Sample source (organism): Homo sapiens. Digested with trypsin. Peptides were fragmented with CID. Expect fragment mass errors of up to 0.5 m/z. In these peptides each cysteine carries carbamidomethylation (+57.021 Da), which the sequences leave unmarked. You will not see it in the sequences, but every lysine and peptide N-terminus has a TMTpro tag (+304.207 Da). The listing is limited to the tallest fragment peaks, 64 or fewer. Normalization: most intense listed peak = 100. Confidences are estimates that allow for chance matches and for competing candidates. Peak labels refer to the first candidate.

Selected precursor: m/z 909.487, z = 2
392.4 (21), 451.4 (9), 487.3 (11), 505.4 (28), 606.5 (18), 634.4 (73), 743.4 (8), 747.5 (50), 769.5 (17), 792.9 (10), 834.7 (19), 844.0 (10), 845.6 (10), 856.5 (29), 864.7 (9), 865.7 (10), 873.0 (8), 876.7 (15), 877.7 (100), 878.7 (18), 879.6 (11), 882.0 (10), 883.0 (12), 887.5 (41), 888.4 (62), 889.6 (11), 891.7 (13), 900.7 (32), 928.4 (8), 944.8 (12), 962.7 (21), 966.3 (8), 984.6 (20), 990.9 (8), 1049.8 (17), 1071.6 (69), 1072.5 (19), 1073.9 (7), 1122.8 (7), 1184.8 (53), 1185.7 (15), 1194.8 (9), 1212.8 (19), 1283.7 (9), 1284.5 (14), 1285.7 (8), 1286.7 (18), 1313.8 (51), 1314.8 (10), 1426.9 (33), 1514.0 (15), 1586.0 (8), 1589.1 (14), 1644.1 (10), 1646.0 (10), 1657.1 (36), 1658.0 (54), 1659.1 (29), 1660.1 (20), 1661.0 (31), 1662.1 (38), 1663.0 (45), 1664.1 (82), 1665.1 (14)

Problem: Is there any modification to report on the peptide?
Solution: No reportable modification.

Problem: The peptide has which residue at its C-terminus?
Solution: Arginine, written R.

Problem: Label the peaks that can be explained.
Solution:
mz,ion
634.4,b3
1071.6,y9
1184.8,y10
1313.8,y11
747.5,b4
1426.9,y12
900.7,precursor-18^2
856.5,y7
505.4,y4 or b2
392.4,b1
962.7,b6
984.6,y8
1072.5,y9+i
834.7,b5
1212.8,b8
606.5,a3 or y5
1049.8,b7
769.5,y6
1185.7,y10+i
944.8,b6-18
487.3,y4-18 or b2-18
1644.1,b12
1314.8,y11+i
1194.8,b8-18

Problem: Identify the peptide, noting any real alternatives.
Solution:
1. SLEISQSYTTTQR	secure

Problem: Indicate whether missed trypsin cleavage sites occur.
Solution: None present.

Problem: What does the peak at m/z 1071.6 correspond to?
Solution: m/z 1071.6, ion y9, the last 9 residues (SQSYTTTQR), charge 1+.

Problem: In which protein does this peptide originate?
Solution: Serine-protein kinase ATM (ATM, Q13315), residues 363 to 375.